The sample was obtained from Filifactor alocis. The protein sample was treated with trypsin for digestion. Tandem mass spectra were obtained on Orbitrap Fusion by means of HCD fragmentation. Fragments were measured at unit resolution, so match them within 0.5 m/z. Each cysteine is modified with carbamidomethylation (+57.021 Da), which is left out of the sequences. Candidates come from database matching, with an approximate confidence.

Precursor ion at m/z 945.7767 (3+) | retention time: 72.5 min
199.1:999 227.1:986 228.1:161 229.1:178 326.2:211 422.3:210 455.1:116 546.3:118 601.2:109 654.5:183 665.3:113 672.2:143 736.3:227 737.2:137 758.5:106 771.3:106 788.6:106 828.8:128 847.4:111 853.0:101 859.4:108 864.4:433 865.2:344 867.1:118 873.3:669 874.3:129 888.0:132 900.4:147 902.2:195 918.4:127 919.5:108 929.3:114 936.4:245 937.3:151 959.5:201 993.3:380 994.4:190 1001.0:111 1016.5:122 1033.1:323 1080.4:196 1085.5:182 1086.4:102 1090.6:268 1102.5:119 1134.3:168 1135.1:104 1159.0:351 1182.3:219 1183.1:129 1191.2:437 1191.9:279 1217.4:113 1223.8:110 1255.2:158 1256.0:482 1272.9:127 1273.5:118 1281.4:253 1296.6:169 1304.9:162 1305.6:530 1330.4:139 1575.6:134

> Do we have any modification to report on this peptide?
Yes. Mods: oxidation on M25.

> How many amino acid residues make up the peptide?
It has 26 residues.

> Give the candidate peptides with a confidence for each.
IIVENSDFDKVFFSNSGAEANEGAM[+15.9949]K
Estimated probability: 0.99

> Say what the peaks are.
a2	199.1
b2	227.1
y23++	1256.0
y22++	1191.2
y10	993.3
y19++	1033.1
y20++	1090.6
y13	1281.4
y9	936.4
y7	736.3
b3	326.2
y4	422.3
y18++	959.5
y11	1080.4
y17++ or y25-H2O+++	902.2
y10 iso1	994.4
y21++ or b21-H2O++	1134.3
y24++	1304.9
y9 iso1	937.3
b8-H2O	900.4
y7 iso1	737.2
y15	1575.6
b8	918.4
b4	455.1
y6	665.3
y8-H2O	847.4
y15++ or y22-H2O+++	788.6
b7	771.3

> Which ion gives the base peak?
m/z 199.1, ion a2, the first 2 residues (II), charge 1+, minus CO.

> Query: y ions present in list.
y4, y6, y7, y9, y10, y11, y13, y15, y18, y19, y20, y22, y23 and y24.

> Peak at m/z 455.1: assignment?
What appears at m/z 455.1 is b4, namely the first 4 residues (IIVE), charge 1+.